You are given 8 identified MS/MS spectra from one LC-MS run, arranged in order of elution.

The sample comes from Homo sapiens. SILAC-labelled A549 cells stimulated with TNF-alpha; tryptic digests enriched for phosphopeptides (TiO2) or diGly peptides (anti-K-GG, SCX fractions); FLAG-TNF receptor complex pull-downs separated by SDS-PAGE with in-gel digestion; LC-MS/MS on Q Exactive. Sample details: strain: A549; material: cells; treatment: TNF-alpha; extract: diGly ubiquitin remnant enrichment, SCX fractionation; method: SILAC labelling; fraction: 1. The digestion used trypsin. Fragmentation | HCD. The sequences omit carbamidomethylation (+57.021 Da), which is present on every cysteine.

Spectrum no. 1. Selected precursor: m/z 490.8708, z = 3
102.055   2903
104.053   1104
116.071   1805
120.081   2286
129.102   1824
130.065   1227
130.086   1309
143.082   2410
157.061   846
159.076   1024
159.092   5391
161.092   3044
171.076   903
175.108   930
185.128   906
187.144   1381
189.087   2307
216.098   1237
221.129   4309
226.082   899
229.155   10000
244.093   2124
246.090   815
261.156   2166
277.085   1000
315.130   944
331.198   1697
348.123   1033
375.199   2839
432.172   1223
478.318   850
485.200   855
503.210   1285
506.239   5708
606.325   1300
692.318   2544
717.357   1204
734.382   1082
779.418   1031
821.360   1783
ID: STNEAM(+15.99)EWMNNK, 0.99
Calculated mass: 1469.5915 Da | Residues whose order the peaks leave open: S1-T2, N3-E4, N11-K12
Identified fragments: y4+ (506.239), imm W (159.092), a2+ (161.092), imm E (102.055), y3+ (375.199), y5+ (692.318), b2+ (189.087), y2+ (261.156), int NE (244.093), y1-H2O+ (129.102), y6+ (821.360), y1-NH3+ (130.086), b5+ (503.210), int TN (216.098), b4+ (432.172), imm M (104.053), int EAM(+15.99) (348.123), int M(+15.99)E (277.085), int NEA (315.130), b2-H2O+ (171.076), int NE-H2O (226.082), precursor-NH3+++ (485.200), int MN (246.090)

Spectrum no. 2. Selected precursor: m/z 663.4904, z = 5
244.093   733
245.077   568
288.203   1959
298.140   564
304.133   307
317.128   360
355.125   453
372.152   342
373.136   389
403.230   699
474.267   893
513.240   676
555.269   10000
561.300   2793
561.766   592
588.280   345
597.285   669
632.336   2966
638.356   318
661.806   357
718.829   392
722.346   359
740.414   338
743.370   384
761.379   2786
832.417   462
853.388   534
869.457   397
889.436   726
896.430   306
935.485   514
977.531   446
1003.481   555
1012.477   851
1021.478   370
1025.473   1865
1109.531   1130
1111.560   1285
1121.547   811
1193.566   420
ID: TAMSTPHVAEPAENEQDEQDENGAEASADLR via the M+1 peak, 0.90
Calculated mass: 3311.4120 Da | Residues whose order the peaks leave open: T1-M3, S4-A9, E15-E21, L30-R31
Identified fragments: y6+ (632.336), y5+ (561.300), y7+ (761.379), y2+ (288.203), b10+ (1025.473), y4+ (474.267), int EN (244.093), y9+ (889.436), y3+ (403.230), b10++ (513.240), b12++ (597.285), b11++ (561.766), int DE (245.077), int AEP (298.140), y10+ (1003.481), y8+ (832.417), int ENE-H2O (355.125), b12+ (1193.566), b14++ (718.829), int ENE (373.136), y7-H2O+ (743.370), b13++ (661.806), b12-H2O++ (588.280), int NEQ (372.152), b3+ (304.133), b9+ (896.430)

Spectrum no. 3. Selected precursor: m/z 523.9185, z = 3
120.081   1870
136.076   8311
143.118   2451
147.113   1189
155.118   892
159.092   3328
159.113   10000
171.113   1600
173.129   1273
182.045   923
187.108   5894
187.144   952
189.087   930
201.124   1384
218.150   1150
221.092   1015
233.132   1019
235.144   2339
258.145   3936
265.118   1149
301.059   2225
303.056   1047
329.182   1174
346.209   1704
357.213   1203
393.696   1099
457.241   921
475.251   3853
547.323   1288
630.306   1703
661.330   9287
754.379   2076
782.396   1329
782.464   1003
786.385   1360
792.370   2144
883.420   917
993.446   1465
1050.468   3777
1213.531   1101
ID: SVAVYGGGSMWEQAK, 0.99
Calculated mass: 1568.7293 Da | Residues whose order the peaks leave open: S1-V2, G7-S9
Identified fragments: a2+ (159.113), y5+ (661.330), imm Y (136.076), b2+ (187.108), b3+ (258.145), y4+ (475.251), y10+ (1050.468), imm W (159.092), int VA-CO (143.118), y6+ (792.370), y3+ (346.209), int VA (171.113), y9+ (993.446), y2-NH3+ (201.124), b4+ (357.213), y1+ (147.113), y3-NH3+ (329.182), y2+ (218.150), y11+ (1213.531), int YG (221.092), y4-H2O+ (457.241)

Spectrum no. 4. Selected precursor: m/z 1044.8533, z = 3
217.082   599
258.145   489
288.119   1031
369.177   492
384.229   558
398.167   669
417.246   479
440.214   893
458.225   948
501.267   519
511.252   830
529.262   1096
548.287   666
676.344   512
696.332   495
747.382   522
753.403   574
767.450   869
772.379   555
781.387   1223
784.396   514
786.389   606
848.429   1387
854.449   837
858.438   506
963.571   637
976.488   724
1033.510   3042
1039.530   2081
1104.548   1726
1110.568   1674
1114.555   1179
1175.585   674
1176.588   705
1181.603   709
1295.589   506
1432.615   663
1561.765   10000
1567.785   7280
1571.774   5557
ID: (+43.01)-NQSLVEENEKLSRGLSEAAGQTAQMLER via the M+1 peak, 0.90
Calculated mass: 3130.5313 Da | Residues whose order the peaks leave open: N1-R13, G14-L15, S16-E17, L26-R28
Identified fragments: y15+ (1561.765), y9+ (1033.510), y10+ (1104.548), y7+ (848.429), y15++ (781.387), int SEA (288.119), y8+ (976.488), y11+ isotope (1176.588), y11+ (1175.585), y4+ (548.287), y15-H2O++ (772.379), y6+ (747.382), y5+ (676.344), y13++ (696.332), int GLS (258.145), y3+ (417.246)

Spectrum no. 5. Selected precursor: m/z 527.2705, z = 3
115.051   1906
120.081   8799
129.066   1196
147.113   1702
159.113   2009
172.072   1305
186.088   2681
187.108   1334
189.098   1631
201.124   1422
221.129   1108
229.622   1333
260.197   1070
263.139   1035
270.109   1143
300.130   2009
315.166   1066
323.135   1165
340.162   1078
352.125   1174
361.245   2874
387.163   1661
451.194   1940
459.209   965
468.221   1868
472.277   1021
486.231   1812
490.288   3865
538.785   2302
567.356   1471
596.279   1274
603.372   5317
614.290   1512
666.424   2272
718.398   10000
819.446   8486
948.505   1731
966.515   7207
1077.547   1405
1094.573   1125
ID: GGGQSVQFTDIETLK, 0.99
Calculated mass: 1578.7890 Da | Residues whose order the peaks leave open: none
Identified fragments: y6+ (718.398), imm F (120.081), y7+ (819.446), y8+ (966.515), y5+ (603.372), y4+ (490.288), y3+ (361.245), int GQ (186.088), y9-H2O++ (538.785), int SV-CO (159.113), b4+ (300.130), b2+ (115.051), b6-H2O+ (468.221), b6+ (486.231), y8-H2O+ (948.505), y1+ (147.113), b5+ (387.163), b7+ (614.290), y9-NH3+ (1077.547), int SV (187.108), b3+ (172.072), b7-H2O+ (596.279), y9+ (1094.573), y2+ (260.197), int QSV (315.166), y4-H2O+ (472.277), int TDIE (459.209)

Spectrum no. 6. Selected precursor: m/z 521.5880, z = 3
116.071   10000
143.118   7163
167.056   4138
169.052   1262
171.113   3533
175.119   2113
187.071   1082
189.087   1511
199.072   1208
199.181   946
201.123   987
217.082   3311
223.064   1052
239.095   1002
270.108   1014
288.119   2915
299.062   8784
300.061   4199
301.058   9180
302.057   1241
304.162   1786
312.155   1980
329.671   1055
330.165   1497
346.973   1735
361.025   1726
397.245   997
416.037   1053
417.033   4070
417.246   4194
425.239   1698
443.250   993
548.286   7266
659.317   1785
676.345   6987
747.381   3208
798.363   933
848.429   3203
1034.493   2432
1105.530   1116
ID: GLSEAAGQ(+0.98)TAQMLER, 0.99
Calculated mass: 1561.7406 Da | Residues whose order the peaks leave open: G1-L2, S3-A5, G7-Q8
Identified fragments: y4+ (548.286), a2+ (143.118), y5+ (676.345), y3+ (417.246), b2+ (171.113), int SE (217.082), y6+ (747.381), y7+ (848.429), int SEA (288.119), y9+ (1034.493), y1+ (175.119), y2+ (304.162), y5-NH3+ (659.317), int SE-CO (189.087), y5-NH3++ (330.165), int SE-H2O (199.072), y10+ (1105.530), int GQ(+0.98) (187.071), y5-H2O++ (329.671), int SEA-H2O (270.108), int LS (201.123), b9-H2O+ (798.363)

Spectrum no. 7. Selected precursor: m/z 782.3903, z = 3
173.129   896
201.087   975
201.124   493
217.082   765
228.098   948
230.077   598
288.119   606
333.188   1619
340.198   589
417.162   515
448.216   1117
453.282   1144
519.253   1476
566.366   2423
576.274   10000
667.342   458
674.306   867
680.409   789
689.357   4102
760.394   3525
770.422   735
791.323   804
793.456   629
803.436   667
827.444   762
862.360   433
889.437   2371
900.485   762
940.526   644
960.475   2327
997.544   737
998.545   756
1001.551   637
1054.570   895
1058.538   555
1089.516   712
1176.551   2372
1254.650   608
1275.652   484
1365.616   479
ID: (+43.01)-MANPKLLGMGLSEAEAIGADSAR, 0.90
Calculated mass: 2344.1515 Da | Residues whose order the peaks leave open: M1-L11, S21-R23
Identified fragments: y6+ (576.274), y7+ (689.357), y8+ (760.394), y12+ (1176.551), y9+ (889.437), y10+ (960.475), y3+ (333.188), y5+ (519.253), int NPKL (453.282), y4+ (448.216), int EA (201.087), int LS-CO (173.129), int SE (217.082), y11+ (1089.516), int SEA (288.119), int NPK (340.198), int SEAE (417.162), int LS (201.124)

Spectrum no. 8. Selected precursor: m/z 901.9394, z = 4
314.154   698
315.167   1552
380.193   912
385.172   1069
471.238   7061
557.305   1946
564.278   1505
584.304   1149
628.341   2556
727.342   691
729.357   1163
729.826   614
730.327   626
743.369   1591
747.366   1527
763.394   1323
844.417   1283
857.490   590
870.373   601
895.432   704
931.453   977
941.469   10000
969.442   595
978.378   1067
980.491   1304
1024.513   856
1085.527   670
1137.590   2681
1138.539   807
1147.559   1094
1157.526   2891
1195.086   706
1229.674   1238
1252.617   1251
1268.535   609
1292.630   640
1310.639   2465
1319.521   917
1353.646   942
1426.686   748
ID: GGATPLSYPSPGPQPPGPSWTATFDPVPTDAPTSPR via the M+1 peak, 0.90
Calculated mass: 3602.7318 Da | Residues whose order the peaks leave open: G1-S7, P11-G12, P13-Q14, P15-F24, P26-V27, P28-T29, P32-R36
Identified fragments: y9+ (941.469), y9++ (471.238), y11+ (1137.590), y6+ (628.341), b14+ (1310.639), y5+ (557.305), y7+ (743.369), b8+ (747.366), int PSPGPQ (564.278), b9+ (844.417), y12+ (1252.617), b8-H2O+ (729.357), b7+ (584.304), y22++ (1147.559), int PTDA (385.172), b10+ (931.453), int PGPQ (380.193), b12+ (1085.527), b14-H2O+ (1292.630)